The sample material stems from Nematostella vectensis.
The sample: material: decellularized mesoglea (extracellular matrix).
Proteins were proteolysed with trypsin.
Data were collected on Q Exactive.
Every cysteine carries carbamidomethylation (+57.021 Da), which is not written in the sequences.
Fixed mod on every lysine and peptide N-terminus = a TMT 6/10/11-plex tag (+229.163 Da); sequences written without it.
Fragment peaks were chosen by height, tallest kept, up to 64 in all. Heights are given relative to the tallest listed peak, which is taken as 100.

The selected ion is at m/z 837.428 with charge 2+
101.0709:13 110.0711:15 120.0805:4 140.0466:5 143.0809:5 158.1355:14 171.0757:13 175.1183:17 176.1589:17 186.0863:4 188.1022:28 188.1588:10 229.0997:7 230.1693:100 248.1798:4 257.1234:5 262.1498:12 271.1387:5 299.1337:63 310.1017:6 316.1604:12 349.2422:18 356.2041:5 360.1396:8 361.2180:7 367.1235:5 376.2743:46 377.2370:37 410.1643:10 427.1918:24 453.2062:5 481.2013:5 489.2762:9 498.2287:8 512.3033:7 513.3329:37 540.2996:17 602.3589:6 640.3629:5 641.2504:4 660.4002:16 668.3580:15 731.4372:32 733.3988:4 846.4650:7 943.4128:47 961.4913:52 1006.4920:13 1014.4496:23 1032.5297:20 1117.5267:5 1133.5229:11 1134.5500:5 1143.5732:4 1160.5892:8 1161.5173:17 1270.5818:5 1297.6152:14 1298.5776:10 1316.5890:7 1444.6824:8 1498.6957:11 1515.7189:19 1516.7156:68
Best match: FYQCDAFHK - secure
Molecular formula: C72[13C]8H114N16[15N]2O19S; Share of listed intensity explained: 50%; Backbone bonds with an ion: 8 of 8; Precursor neutral mass: 1672.841 Da
Peaks accounted for:
mz,ion
230.1693,tag ion
943.4128,b5
376.2743,y1
513.3329,y2
377.2370,b1
731.4372,y4
1014.4496,b6
349.2422,a1
540.2996,b2
1161.5173,b7
660.4002,y3
668.3580,b3
110.0711,H immonium
1297.6152,y8
1006.4920,y6
101.0709,Q immonium
1133.5229,a7
1298.5776,b8
512.3033,a2
846.4650,y5
1117.5267,y7-NH3
640.3629,a3
1270.5818,a8
1134.5500,y7
120.0805,F immonium